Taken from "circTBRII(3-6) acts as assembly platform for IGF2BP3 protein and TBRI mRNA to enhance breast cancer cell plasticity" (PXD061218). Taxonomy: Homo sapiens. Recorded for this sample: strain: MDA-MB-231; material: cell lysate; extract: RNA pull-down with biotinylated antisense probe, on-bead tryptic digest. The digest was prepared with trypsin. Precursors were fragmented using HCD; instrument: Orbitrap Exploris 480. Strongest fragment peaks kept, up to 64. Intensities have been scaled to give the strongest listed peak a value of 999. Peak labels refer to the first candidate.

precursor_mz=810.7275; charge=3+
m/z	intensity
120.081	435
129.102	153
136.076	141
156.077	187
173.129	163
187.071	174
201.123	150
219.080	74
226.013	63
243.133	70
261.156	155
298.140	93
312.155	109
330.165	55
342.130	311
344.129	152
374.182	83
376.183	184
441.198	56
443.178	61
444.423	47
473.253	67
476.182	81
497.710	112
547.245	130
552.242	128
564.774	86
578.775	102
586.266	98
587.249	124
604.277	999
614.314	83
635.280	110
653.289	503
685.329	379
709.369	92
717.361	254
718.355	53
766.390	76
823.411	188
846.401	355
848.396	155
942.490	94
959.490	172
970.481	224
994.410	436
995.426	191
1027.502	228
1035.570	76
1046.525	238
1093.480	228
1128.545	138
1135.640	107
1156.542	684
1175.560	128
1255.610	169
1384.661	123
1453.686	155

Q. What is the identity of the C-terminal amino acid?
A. Lysine [K].

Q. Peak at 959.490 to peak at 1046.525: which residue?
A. A gap of 87.035 fits serine (S), residue mass 87.032.

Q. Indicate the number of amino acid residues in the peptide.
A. 21 amino acid residues.

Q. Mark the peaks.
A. y2 at 261.156; y3 at 376.183; y5 at 604.277; y6 at 717.361; y7 at 846.401; y8 at 959.490; y9 at 1046.525; y10 at 1175.560; b5 at 709.369; b6 at 766.390; b7 at 823.411; b8 at 970.481; b9 at 1027.502; b10 at 1156.542; b10^2+ at 578.775; b11 at 1255.610; b12 at 1384.661; y1-H2O at 129.102; y5-H2O at 586.266; y5-NH3 at 587.249; b13-H2O at 1453.686; a8 at 942.490; a10 at 1128.545; int(SI-CO) at 173.129; int(GE) at 187.071; int(SI) at 201.123; int(IE) at 243.133; int(ESI-H2O) at 312.155; int(ESI) at 330.165; int(PMD) at 344.129; imm F at 120.081; imm Y at 136.076

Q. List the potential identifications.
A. IREYFGGFGEVESIELPMDNK (confidence 99%)

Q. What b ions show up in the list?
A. b5, b6, b7, b8, b9, b10, b11 and b12.